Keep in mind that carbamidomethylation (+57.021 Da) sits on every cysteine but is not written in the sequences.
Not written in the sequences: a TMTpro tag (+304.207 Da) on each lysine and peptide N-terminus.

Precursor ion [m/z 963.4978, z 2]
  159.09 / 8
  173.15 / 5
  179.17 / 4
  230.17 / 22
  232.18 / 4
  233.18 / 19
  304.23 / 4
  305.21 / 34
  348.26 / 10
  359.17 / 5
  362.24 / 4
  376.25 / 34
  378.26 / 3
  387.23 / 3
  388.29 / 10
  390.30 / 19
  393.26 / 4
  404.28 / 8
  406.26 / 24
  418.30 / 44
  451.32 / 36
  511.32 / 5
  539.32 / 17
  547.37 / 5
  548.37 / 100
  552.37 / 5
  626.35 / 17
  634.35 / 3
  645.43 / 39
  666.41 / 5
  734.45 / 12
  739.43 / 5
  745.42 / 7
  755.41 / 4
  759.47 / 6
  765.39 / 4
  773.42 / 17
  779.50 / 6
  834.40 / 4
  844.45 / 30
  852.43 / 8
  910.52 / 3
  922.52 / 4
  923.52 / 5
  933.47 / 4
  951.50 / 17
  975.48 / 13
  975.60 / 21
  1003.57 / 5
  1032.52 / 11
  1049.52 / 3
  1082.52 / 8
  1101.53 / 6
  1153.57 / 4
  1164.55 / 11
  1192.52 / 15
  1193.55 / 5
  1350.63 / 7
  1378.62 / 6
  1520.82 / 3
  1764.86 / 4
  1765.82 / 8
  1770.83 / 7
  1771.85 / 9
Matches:
- AYSFAMGCWPK: 0.99
Elemental formula: C77[13C]14H134N16[15N]4O21S2
Calculated monoisotopic mass: 1924.9825 Da
Mass error: -0.8 ppm
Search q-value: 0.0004
Protein match: ERI1 exoribonuclease 3 (ERI3, O43414)
Taxon: Homo sapiens
Observed mass: 1924.981 Da
Residues whose order the peaks leave open: none
Fragment ions: y1 at 451.32; y2 at 548.37; y3 at 734.45; y5 at 951.50; b1 at 376.25; b2 at 539.32; b3 at 626.35; b4 at 773.42; b5 at 844.45; b7 at 1032.52; b9 at 1378.62; b4-H2O at 755.41; a1 at 348.26; a2 at 511.32; a4 at 745.42; a9 at 1350.63; imm. W at 159.09; whole tag at 305.21

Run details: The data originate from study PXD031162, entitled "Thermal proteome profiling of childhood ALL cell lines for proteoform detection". Taxon: Homo sapiens. Sample conditions: material: cells; health: childhood B cell precursor acute lymphoblastic leukemia; extract: soluble protein after heat treatment; fraction: 56. Digest: trypsin. Peptides were fragmented with HCD and the spectra were recorded on Q Exactive HF.